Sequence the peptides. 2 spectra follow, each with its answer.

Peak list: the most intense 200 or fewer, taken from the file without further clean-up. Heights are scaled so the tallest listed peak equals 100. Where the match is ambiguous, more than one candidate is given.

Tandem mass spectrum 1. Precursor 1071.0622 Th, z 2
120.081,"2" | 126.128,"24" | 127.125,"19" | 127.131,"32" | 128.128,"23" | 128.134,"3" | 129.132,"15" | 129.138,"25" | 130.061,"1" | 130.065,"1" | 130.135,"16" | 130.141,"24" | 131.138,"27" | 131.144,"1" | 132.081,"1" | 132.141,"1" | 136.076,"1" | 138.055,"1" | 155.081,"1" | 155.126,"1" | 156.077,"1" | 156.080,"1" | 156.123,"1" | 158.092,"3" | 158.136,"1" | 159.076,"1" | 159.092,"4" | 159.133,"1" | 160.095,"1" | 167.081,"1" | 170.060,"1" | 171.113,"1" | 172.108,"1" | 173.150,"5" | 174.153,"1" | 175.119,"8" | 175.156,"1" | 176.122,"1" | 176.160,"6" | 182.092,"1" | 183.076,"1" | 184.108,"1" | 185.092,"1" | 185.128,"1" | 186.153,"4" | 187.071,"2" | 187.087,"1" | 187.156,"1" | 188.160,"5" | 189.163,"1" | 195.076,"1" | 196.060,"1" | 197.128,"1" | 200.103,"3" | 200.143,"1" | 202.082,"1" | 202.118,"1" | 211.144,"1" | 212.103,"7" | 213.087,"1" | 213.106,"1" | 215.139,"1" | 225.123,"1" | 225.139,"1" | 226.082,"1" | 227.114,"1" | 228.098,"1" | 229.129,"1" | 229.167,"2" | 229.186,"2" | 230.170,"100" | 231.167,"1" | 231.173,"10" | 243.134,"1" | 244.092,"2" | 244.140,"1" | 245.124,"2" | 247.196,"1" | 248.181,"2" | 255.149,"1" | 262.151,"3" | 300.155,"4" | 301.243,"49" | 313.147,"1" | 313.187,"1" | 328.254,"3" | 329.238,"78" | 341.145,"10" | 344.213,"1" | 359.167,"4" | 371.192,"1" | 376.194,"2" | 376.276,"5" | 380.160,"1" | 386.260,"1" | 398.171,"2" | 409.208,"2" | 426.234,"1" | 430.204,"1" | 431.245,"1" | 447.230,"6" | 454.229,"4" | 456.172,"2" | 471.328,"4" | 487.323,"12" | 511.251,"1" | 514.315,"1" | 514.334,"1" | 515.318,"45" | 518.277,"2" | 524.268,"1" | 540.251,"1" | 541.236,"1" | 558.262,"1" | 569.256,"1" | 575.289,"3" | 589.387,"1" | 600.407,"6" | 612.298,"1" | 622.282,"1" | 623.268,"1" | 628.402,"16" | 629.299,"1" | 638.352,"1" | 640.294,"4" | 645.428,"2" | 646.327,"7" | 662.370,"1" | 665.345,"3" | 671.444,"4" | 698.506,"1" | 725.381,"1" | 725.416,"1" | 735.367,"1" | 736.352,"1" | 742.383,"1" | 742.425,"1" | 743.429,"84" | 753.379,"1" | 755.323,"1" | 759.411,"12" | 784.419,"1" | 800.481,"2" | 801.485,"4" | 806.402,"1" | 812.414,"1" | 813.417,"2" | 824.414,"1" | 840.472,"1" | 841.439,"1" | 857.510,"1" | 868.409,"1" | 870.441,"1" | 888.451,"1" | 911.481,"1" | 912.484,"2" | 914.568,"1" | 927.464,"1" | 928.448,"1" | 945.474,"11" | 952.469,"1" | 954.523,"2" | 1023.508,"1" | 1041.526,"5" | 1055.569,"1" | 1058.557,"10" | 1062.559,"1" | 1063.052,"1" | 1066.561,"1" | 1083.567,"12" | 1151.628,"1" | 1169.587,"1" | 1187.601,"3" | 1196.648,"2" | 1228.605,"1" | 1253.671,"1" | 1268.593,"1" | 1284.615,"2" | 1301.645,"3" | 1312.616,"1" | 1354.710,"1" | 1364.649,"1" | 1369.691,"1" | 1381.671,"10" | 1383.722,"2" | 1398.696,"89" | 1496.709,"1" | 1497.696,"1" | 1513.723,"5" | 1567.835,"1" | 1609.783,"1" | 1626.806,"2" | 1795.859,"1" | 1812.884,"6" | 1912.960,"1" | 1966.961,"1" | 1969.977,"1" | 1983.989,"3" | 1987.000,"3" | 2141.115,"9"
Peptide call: (+229.16)-VWLDPNEIGEIAQANSR (prob. 99%)
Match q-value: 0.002
Fragment assignments: [(175.119, "y1"), (262.151, "y2"), (376.194, "y3"), (447.230, "y4"), (575.289, "y5"), (646.327, "y6"), (759.411, "y7"), (888.451, "y8"), (945.474, "y9"), (1058.557, "y10"), (1187.601, "y11"), (1301.645, "y12"), (1398.696, "y13"), (1513.723, "y14"), (1626.806, "y15"), (1812.884, "y16"), (329.238, "b1"), (515.318, "b2"), (628.402, "b3"), (743.429, "b4"), (954.523, "b6"), (1083.567, "b7"), (1196.648, "b8"), (1253.671, "b9"), (158.092, "y1-NH3"), (244.140, "y2-H2O"), (245.124, "y2-NH3"), (359.167, "y3-NH3"), (430.204, "y4-NH3"), (558.262, "y5-NH3"), (629.299, "y6-NH3"), (742.383, "y7-NH3"), (870.441, "y8-H2O"), (927.464, "y9-H2O"), (928.448, "y9-NH3"), (1041.526, "y10-NH3"), (1169.587, "y11-H2O"), (1284.615, "y12-NH3"), (1381.671, "y13-NH3"), (1496.709, "y14-NH3"), (1609.783, "y15-NH3"), (1795.859, "y16-NH3"), (725.416, "b4-H2O"), (301.243, "a1"), (487.323, "a2"), (600.407, "a3"), (1055.569, "a7"), (1062.559, "prec-NH3++"), (2141.115, "prec"), (159.076, "internal-GE-CO"), (171.113, "internal-IG"), (172.108, "internal-AQ-CO"), (184.108, "internal-PN-CO"), (185.092, "internal-DP-CO"), (185.128, "internal-IA"), (187.071, "internal-GE"), (200.103, "internal-AQ"), (202.082, "internal-NS"), (212.103, "internal-PN"), (213.087, "internal-DP"), (215.139, "internal-EI-CO"), (225.123, "internal-EI-H2O"), (226.082, "internal-NE-H2O"), (243.134, "internal-EI"), (244.092, "internal-NE"), (300.155, "internal-EIG"), (313.187, "internal-IAQ"), (341.145, "internal-PNE"), (371.192, "internal-GEIA"), (454.229, "internal-PNEI"), (456.172, "internal-DPNE"), (511.251, "internal-PNEIG"), (640.294, "internal-PNEIGE"), (159.092, "Imm-W"), (230.170, "whole tag"), (126.128, "reporter"), (127.125, "reporter"), (127.131, "reporter"), (128.128, "reporter"), (128.134, "reporter"), (129.132, "reporter"), (129.138, "reporter"), (130.135, "reporter"), (130.141, "reporter"), (131.138, "reporter"), (131.144, "reporter"), (132.141, "reporter 13C"), (160.095, "Imm-W 13C"), (176.122, "y1 13C"), (213.106, "internal-PN 13C"), (231.173, "whole tag 13C"), (1063.052, "prec-NH3++ 13C")]

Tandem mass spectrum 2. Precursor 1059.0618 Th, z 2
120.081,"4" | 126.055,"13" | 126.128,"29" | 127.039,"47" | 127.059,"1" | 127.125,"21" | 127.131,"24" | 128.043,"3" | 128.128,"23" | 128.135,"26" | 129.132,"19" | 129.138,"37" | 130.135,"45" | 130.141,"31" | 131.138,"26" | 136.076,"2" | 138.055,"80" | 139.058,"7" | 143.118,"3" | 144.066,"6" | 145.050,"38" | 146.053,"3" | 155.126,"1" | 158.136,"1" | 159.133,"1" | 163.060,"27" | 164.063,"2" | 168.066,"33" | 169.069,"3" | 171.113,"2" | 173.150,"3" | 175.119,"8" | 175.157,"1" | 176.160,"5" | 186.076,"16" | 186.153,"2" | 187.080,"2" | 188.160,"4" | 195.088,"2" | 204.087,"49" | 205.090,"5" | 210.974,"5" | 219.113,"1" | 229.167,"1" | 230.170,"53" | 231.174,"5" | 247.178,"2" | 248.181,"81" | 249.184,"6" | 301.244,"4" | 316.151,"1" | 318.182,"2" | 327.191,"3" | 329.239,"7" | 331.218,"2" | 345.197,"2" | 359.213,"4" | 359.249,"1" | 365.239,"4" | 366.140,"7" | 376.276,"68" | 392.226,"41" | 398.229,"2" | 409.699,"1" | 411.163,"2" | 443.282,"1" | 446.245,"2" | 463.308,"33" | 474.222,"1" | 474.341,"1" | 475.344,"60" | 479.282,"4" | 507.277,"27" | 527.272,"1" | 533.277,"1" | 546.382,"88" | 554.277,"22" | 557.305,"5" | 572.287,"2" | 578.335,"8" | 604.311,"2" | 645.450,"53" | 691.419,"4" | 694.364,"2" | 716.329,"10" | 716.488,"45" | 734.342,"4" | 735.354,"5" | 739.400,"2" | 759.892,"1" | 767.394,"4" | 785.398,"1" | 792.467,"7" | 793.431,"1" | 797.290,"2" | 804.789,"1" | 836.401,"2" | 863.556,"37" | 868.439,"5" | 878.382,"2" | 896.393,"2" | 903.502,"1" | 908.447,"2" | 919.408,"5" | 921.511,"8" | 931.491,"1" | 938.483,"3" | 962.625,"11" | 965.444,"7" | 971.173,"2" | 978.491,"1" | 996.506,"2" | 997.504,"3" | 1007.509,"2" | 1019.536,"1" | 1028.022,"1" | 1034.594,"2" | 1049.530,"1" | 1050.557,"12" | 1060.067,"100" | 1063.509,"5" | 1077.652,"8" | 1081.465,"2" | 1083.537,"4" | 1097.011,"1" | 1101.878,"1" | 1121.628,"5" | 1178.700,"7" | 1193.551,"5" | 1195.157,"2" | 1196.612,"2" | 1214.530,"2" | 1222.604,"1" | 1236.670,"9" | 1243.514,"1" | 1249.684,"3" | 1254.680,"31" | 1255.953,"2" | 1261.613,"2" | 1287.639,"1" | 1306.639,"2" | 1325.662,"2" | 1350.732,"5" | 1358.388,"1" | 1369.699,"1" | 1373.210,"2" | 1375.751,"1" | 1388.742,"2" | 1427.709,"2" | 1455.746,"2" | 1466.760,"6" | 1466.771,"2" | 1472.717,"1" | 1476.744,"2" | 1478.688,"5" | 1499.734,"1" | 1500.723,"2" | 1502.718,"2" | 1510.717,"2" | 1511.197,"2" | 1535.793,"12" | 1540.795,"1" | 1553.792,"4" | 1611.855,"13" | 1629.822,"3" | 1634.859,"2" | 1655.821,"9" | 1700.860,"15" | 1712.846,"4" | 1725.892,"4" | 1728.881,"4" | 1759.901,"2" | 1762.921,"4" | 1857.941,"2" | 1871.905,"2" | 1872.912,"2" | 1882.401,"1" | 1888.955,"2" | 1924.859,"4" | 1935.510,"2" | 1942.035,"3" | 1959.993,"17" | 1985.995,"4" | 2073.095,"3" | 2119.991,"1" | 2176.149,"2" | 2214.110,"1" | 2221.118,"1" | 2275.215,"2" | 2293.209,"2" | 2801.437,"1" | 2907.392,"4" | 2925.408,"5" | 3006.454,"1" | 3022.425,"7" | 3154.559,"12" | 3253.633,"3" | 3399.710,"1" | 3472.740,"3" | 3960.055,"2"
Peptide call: (+229.16)-YNPYTQSIETLDSK(+229.16) (prob. 99%)
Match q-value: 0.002
Fragment assignments: [(376.276, "y1"), (463.308, "y2"), (578.335, "y3"), (691.419, "y4"), (792.467, "y5"), (921.511, "y6"), (1034.594, "y7"), (1121.628, "y8"), (1249.684, "y9"), (1350.732, "y10"), (507.277, "b2"), (767.394, "b4"), (868.439, "b5"), (996.506, "b6"), (1083.537, "b7"), (1196.612, "b8"), (1325.662, "b9"), (359.249, "y1-NH3"), (903.502, "y6-H2O"), (978.491, "b6-H2O"), (365.239, "a1"), (479.282, "a2"), (739.400, "a4"), (1050.557, "prec-NH3++"), (136.076, "Imm-Y"), (230.170, "whole tag"), (126.128, "reporter"), (127.125, "reporter"), (127.131, "reporter"), (128.128, "reporter"), (128.135, "reporter"), (129.132, "reporter"), (129.138, "reporter"), (130.135, "reporter"), (130.141, "reporter"), (131.138, "reporter"), (231.174, "whole tag 13C")]

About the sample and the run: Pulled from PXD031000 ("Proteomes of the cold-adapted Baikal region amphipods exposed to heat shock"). Conditions of this sample: organism: Eulimnogammarus cyaneus; material: whole body; mixed conditions: heat shock (24.6 °C, 24 h), control 6 °C before and after exposition, pooled reference. Digested with trypsin. What were the spectra measured on? Q Exactive. The peak lists were processed by MaxQuant, which moves fragments of known charge to their 1+ m/z.